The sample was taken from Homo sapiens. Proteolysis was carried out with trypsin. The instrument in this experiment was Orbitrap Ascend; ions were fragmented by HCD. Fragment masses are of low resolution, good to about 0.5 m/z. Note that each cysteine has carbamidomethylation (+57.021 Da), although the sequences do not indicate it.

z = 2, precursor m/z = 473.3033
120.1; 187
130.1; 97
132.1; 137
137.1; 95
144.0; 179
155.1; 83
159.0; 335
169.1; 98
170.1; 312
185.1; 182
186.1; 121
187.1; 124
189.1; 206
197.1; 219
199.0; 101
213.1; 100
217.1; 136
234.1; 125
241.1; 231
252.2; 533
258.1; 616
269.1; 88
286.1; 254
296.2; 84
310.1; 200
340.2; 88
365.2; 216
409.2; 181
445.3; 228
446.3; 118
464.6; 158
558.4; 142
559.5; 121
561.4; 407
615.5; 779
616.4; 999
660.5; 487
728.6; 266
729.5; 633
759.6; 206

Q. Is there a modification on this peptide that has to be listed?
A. Yes, specifically a heavy SILAC label on K8.

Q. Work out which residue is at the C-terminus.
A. K = lysine.

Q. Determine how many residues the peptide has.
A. Length: 8 residues.

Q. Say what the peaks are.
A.
137.1 → y1-H2O
155.1 → y1
234.1 → y2-H2O
252.2 → y2
258.1 → a2
286.1 → b2
365.2 → y3
561.4 → y5
660.5 → y6
759.6 → y7

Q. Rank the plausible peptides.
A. WVVPVLPK(+8.01), 0.99

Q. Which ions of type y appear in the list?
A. y1, y2, y3, y5, y6 and y7.